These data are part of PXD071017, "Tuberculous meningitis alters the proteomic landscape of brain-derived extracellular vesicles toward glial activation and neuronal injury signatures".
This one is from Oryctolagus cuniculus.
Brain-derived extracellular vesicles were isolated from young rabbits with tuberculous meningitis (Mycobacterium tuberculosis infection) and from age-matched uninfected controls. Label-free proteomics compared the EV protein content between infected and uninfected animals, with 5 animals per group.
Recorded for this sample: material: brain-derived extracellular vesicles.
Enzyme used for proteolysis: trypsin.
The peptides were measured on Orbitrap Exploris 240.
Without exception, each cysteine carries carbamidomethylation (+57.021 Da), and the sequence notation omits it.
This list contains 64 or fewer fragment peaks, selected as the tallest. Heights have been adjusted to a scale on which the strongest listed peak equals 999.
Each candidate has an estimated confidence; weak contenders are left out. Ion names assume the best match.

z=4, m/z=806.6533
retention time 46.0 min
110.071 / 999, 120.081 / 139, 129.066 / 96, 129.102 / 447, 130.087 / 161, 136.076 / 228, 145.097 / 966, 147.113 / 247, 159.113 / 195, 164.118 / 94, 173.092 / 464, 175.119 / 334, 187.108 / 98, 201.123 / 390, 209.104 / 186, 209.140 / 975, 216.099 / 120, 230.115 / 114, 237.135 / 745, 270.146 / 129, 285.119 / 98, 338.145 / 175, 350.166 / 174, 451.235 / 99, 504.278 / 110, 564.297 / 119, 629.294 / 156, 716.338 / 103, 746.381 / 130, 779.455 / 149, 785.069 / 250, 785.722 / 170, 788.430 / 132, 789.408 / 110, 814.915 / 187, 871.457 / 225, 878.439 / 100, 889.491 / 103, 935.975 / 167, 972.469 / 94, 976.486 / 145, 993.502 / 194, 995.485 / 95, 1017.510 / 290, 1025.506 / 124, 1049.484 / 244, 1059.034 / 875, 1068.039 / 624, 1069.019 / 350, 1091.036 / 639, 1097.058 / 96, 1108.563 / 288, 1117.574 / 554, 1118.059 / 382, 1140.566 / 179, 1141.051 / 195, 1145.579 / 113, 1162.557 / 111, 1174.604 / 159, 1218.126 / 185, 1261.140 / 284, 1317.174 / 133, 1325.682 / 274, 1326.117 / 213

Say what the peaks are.
147.11 (y1 +K), 145.10 (y3++ +AA), 504.28 (y5 +SQ), 779.46 (y7 +KF), 746.38 (y13++), 814.92 (y14++ +H), 871.46 (y15++ +L), 935.98 (y16++ +E), 1017.51 (y17++ +Y), 1068.04 (y18++ +T), 1117.57 (y19++ +V), 1261.14 (y22++ +SSL), 1325.68 (y23++ +E), 173.09 (b2 +TA), 230.12 (b3 +G), 129.10 (y1-H2O), 130.09 (y1-NH3), 201.12 (y2-NH3), 1059.03 (y18-H2O++), 1108.56 (y19-H2O++), 972.47 (b11-H2O), 129.07 (int AG), 159.11 (int SV-CO), 187.11 (int SV), 216.10 (int SQ), 110.07 (imm(H)), 120.08 (imm(F)), 136.08 (imm(Y))

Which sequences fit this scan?
* TAGGTSVESSLVTYELHSRPEQDKFSQAAK (99%)
Probably co-isolated: AHEILPDLVCCSAK/2 at m/z 806.89, with 209.10 (b2), 338.15 (b3), 451.24 (b4), 1049.48 (y9), 1162.56 (y10)